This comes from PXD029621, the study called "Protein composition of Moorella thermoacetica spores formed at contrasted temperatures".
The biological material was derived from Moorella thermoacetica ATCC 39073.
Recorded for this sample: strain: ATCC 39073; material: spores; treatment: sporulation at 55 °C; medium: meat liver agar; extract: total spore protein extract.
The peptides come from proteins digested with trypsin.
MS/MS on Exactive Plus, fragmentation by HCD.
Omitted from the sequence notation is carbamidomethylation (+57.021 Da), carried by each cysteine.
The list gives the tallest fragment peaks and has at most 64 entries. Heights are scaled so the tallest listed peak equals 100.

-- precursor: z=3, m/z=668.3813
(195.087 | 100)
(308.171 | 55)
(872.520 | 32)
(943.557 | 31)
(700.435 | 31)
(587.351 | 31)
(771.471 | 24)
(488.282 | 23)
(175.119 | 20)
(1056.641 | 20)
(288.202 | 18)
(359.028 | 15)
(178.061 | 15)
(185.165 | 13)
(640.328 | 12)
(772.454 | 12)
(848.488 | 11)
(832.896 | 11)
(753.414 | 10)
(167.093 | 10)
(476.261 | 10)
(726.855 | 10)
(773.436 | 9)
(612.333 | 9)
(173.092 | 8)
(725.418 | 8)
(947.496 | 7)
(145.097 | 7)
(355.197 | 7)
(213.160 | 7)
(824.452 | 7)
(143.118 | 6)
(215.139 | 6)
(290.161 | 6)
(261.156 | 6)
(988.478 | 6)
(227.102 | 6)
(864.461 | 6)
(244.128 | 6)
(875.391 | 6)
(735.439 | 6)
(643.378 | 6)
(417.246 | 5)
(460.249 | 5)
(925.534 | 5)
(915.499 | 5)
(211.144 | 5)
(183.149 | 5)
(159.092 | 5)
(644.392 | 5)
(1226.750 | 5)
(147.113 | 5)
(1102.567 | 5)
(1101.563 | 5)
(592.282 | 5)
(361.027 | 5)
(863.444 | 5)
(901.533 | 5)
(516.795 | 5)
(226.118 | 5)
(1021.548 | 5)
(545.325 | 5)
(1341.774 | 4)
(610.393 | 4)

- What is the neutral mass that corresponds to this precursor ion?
  Evaluating 3 × (m/z − 1.00728) gives 2002.122 Da.

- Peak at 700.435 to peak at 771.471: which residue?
  For a gap of 71.036, the match is alanine (A), with residue mass 71.037.

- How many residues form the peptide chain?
  It contains 19 residues.

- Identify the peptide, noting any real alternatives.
  GHIPEKDGILATALVAELR (0.99)

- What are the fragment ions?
  175.12 is y1, 288.20 is y2, 417.25 is y3, 488.28 is y4, 587.35 is y5, 700.44 is y6, 771.47 is y7, 872.52 is y8, 943.56 is y9, 1056.64 is y10, 1226.75 is y12, 1341.77 is y13, 735.44 is y14 2+, 848.49 is y16 2+, 195.09 is b2, 308.17 is b3, 947.50 is b9, 290.16 is b3-H2O, 167.09 is a2, 145.10 is AT-CO internal, 173.09 is AT internal, 183.15 is IP-CO internal, 185.17 is LV-CO internal, 211.14 is IP internal, 213.16 is LV internal, 227.10 is PE internal, 244.13 is KD internal, 355.20 is PEK internal, 640.33 is PEKDGI internal

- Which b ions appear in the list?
  b2, b3 and b9.